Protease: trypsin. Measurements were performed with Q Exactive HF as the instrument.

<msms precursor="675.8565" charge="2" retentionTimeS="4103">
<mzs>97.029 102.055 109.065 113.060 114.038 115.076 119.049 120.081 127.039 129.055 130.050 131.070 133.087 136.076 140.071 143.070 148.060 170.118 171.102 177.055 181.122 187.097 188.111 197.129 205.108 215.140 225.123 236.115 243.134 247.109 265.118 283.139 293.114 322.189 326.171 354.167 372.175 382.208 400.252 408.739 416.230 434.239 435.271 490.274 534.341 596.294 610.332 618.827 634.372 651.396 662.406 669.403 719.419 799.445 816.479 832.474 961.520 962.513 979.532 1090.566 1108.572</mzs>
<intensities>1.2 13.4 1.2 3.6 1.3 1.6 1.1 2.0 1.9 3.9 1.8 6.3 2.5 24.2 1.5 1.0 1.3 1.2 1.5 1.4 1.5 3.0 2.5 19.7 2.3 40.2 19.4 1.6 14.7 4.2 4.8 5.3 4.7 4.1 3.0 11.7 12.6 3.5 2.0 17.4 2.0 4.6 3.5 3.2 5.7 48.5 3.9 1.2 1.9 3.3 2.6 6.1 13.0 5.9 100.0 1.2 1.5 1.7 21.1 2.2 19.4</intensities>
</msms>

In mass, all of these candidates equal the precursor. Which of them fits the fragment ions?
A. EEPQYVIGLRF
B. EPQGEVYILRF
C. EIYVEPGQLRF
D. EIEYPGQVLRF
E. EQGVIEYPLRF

The answer is D.

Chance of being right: 99%
Peaks accounted for:
816.479 y7
215.140 a2
136.076 Imm-Y
979.532 y8
1108.572 y9
225.123 b2-H2O
408.739 y7++
243.134 b2
102.055 a1
719.419 y6
372.175 b3
354.167 b3-H2O
799.445 y7-NH3
534.341 y4
283.139 int(PGQ)
265.118 int(EY-CO)
293.114 int(EY)
322.189 y2
435.271 y3
382.208 int(PGQV)
651.396 int(PGQVLR)
490.274 y8++
662.406 y5
1090.566 y9-H2O
120.081 Imm-F
962.513 y8-NH3